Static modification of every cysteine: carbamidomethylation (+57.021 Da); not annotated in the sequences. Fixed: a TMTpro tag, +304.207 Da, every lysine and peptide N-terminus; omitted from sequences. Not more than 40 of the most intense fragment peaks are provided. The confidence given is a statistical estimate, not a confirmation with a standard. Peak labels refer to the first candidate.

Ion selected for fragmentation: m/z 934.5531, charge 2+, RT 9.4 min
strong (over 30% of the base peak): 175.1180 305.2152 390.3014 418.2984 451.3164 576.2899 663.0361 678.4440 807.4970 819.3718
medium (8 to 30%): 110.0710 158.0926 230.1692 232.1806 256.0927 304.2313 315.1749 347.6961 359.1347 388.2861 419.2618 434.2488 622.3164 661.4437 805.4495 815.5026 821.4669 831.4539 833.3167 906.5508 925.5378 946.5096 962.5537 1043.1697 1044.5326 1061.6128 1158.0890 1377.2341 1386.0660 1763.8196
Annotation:
y1 451.3164
y3 678.4440
y4 807.4970
y5 906.5508
b1 418.2984
b6 962.5537
b7 1061.6128
b5-H2O 831.4539
a1 390.3014
prec-H2O++ 925.5378
cleaved tag 305.2152
Likeliest peptide: ITENSIVENLK, 99%
Chemical formula: C70[13C]14H144N16[15N]4O26 | Precursor error: +0.3 ppm | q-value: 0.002 | Protein match: Unconventional myosin-Ie (MYO1E, Q12965) | Taxon: Homo sapiens | Order not shown by the fragments: T2-I6, N9-L10

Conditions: Sample species: Homo sapiens. Conditions of this sample: run type: fraction series; material: spinal cord tissue; extract: high-pH reversed-phase peptide fraction; fraction: 87. Peptides were produced with trypsin as the protease. The spectra come from Orbitrap Astral, and fragmentation was by HCD.